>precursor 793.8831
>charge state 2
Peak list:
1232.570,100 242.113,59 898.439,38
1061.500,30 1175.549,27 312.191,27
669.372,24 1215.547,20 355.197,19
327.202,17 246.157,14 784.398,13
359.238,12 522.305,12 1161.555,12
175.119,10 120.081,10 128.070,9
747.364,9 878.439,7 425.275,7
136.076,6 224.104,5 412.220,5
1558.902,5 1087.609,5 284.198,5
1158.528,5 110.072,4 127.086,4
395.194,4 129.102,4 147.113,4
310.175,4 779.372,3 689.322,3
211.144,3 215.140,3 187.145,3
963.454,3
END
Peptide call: (fo)-VNLGNYNDFYIAR, probability 90%
Mods: formylation on the N-terminus; Mass error: -0.5 ppm; Intensity explained: 80%; Backbone bonds with an ion: 12 of 12; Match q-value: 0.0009; Protein: Dipeptidyl-peptidase-4 (SAMN05444388_101522, A0A1M5GQZ5); Species: Flavobacterium johnsoniae; Observed mass: 1585.752 Da; Order not shown by the fragments: none
What each peak is: 120.081 is immonium F, 128.070 is b1, 136.076 is immonium Y, 175.119 is y1, 224.104 is b2-H2O, 242.113 is b2, 246.157 is y2, 327.202 is a3, 355.197 is b3, 359.238 is y3, 395.194 is b4-NH3, 412.220 is b4, 522.305 is y4, 669.372 is y5, 689.322 is b6, 784.398 is y6, 898.439 is y7, 1061.500 is y8, 1158.528 is y9-NH3, 1175.549 is y9, 1215.547 is y10-NH3, 1232.570 is y10

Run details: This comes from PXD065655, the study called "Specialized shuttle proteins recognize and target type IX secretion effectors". Species sampled: Flavobacterium johnsoniae. The proteins had been digested by trypsin. Source instrument: Q Exactive Plus. Fragment m/z values are singly charged equivalents where a charge could be assigned, and as recorded otherwise.